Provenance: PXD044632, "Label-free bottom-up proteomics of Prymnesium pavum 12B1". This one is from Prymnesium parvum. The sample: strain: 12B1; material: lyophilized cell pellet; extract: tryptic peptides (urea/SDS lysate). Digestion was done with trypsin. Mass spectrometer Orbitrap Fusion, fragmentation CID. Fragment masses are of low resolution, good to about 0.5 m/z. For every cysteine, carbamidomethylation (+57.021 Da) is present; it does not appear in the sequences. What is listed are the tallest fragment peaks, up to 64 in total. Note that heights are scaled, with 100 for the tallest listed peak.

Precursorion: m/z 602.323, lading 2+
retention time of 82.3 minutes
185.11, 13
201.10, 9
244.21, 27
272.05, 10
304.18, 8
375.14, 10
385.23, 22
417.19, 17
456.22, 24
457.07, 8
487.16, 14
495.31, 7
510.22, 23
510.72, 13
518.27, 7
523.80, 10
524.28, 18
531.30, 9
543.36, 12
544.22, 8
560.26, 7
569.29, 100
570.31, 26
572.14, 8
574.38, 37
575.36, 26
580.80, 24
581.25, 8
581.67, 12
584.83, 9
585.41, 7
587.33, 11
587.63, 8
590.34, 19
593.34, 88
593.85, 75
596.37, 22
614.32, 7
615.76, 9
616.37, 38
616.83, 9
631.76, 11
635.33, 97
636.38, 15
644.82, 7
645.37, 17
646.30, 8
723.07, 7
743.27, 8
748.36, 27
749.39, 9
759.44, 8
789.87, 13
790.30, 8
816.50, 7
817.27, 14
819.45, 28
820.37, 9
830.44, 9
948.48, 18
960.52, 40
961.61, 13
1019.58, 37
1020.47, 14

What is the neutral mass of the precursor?
(m/z − 1.00728) × 2 = 1202.631 Da.

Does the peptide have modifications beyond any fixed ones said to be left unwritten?
No, none.

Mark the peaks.
185.11 (b2) | 244.21 (y2) | 375.14 (y3) | 385.23 (b4) | 456.22 (b5) | 457.07 (b5 isotope) | 569.29 (b6) | 570.31 (b6 isotope) | 593.34 (prec-H2O++) | 635.33 (y5) | 636.38 (y5 isotope) | 748.36 (y6) | 749.39 (y6 isotope) | 819.45 (y7) | 820.37 (y7 isotope) | 948.48 (y8) | 960.52 (b9) | 961.61 (b9 isotope) | 1019.58 (y9) | 1020.47 (y9 isotope)

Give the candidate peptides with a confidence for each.
AIAEALPYMPK 99%

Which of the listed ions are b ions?
b2, b4, b5, b6 and b9.

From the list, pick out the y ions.
y2, y3, y5, y6, y7, y8 and y9.